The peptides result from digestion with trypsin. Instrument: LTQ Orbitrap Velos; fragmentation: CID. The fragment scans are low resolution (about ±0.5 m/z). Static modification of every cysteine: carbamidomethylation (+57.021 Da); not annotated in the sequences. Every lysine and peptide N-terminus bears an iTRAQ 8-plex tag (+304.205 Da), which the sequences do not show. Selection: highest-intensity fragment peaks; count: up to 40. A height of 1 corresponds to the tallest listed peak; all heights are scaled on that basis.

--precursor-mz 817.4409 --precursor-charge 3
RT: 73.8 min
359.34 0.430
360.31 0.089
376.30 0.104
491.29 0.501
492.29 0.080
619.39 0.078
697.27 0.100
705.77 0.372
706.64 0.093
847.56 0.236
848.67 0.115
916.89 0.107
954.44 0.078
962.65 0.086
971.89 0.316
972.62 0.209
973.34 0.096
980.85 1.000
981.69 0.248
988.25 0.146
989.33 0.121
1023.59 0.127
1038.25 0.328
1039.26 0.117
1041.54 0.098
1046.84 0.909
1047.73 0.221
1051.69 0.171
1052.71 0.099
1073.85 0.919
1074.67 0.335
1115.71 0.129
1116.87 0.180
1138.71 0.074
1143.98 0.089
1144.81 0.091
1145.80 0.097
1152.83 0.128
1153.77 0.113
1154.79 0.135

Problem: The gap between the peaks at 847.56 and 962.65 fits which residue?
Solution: Here the gap is 115.09, a match for aspartate (D) with its residue mass of 115.03.

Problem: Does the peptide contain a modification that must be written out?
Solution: None.

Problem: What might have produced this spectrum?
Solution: ADQSFTSPPPRDFLLDIAR
Match probability: 90%

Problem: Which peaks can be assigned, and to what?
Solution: 980.85 [y17(2+)], 1046.84 [b16(2+)], 491.29 [b2], 359.34 [y3], 705.77 [y12(2+)], 1038.25 [y18(2+)], 847.56 [y7], 1023.59 [b7-18], 848.67 [y7 M+1], 916.89 [y16(2+)], 376.30 [b1], 1041.54 [b7], 360.31 [y3 M+1], 962.65 [y8], 492.29 [b2 M+1], 954.44 [b6], 619.39 [b3]

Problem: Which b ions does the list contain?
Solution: b1, b2, b3, b6, b7 and b16.

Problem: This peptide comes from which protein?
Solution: Transcription initiation factor TFIID subunit 9B (Taf9b, Q62880, Rattus norvegicus), residues 79 to 97; number of other genes with the same peptide: 1.